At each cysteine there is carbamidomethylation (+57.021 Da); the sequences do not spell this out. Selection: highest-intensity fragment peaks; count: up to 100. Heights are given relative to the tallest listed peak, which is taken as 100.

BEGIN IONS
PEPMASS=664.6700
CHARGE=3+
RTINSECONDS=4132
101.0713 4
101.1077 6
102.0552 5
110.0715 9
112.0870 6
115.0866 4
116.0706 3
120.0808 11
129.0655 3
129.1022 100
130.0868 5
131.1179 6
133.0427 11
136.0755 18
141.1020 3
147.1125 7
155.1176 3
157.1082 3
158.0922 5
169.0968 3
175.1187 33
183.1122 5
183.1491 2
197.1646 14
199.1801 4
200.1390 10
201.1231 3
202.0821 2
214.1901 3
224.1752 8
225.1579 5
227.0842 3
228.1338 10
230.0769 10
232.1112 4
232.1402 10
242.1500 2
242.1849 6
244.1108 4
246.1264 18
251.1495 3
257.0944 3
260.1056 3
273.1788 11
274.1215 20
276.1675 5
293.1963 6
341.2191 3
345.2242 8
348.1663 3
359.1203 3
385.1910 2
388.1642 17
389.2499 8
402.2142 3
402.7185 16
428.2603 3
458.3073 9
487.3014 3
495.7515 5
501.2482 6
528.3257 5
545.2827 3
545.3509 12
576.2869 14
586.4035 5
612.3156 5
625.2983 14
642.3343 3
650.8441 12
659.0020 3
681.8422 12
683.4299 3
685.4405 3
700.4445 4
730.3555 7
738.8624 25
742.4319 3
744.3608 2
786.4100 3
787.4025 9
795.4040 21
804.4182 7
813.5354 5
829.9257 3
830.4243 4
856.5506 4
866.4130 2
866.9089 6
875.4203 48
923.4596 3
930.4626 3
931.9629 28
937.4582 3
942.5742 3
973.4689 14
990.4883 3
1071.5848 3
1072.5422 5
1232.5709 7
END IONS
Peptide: KLCLNICVGESGDRLTR with an M+1 precursor, probability 90%
Mods: only the fixed ones
Share of listed intensity explained: 56%
Bonds covered: 13 of 16
Protein: Large ribosomal subunit protein uL5 (RPL11, P62913)
Residues the ladder does not order: G9-E10, S11-D13
Fragment ions: a1 101.11 | imm. E 102.06 | imm. R-NH3 112.09 | imm. C(cam) 133.04 | y1-H2O 157.11 | y1-NH3 158.09 | y1 175.12 | int. LN-CO 200.14 | a2 214.19 | b2-H2O 224.18 | b2-NH3 225.16 | int. LN 228.13 | int. CV-CO 232.11 | b2 242.18 | int. LC-CO 246.13 | int. CV 260.11 | y4^2 273.18 | int. LC 274.12 | y2 276.17 | int. LNI 341.22 | b3-NH3 385.19 | int. CLN 388.16 | y3 389.25 | b3 402.21 | y7^2 402.72 | y9^2 495.75 | int. LCLN 501.25 | y4-NH3 528.33 | y10^2 545.28 | y4 545.35 | b5-NH3 612.32 | y11^2 625.30 | y12^2 681.84 | y13-NH3^2 730.36 | y13^2 738.86 | b6 742.43 | y7-NH3 787.40 | y14^2 795.40 | y15-H2O^2 866.41 | y15-NH3^2 866.91 | y15^2 875.42 | y16^2 931.96 | y9-NH3 973.47 | y9 990.49 | y10-NH3 1072.54 | y11-NH3 1232.57

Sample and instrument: In terms of species, the sample is from Homo sapiens. Sample details: material: peripheral blood mononuclear cells; treatment: untreated control; extract: nuclear proteins; method: Q Exactive LC-MS/MS. Proteolysis was carried out with trypsin. The technique used to fragment the peptides was HCD.